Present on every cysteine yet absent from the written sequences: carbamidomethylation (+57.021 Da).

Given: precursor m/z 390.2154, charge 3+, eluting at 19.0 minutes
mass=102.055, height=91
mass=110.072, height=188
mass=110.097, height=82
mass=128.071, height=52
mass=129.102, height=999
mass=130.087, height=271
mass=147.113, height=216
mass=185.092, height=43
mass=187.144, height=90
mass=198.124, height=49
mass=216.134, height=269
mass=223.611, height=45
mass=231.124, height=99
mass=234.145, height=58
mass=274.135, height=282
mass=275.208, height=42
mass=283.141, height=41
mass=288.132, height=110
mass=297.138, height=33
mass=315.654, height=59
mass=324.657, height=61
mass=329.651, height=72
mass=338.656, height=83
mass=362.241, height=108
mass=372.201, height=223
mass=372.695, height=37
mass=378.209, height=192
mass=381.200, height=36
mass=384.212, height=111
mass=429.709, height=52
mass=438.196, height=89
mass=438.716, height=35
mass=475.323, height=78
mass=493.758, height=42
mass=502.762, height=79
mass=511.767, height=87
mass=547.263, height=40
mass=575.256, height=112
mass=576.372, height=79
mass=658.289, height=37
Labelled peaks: y1 +K = 147.113; y2 +K = 275.208; y3 +S = 362.241; y4 +L = 475.323; y5 +T = 576.372; b5^2 = 297.138; b9^2 = 511.767; y1-H2O = 129.102; y1-NH3 = 130.087; b4-H2O = 438.196; b5-H2O = 575.256; b5-H2O^2 = 288.132; b6-H2O^2 = 338.656; b8-H2O^2 = 438.716; b9-H2O^2 = 502.762; a1 = 128.071; a2 = 185.092; parent-H2O^3 = 384.212; immonium E = 102.055; immonium H = 110.072
Peptide: [Delta:H(2)C(2)]-EGDKHTLSKK (fair)

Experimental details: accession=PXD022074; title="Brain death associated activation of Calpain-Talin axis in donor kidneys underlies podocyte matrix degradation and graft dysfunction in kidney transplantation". Sample origin: Homo sapiens. Conditions of this sample: run type: fraction series; material: kidney cortex biopsy, pooled; fraction: gel slice 24. The peptides result from digestion with trypsin. Mass spectrometer used: Q Exactive HF.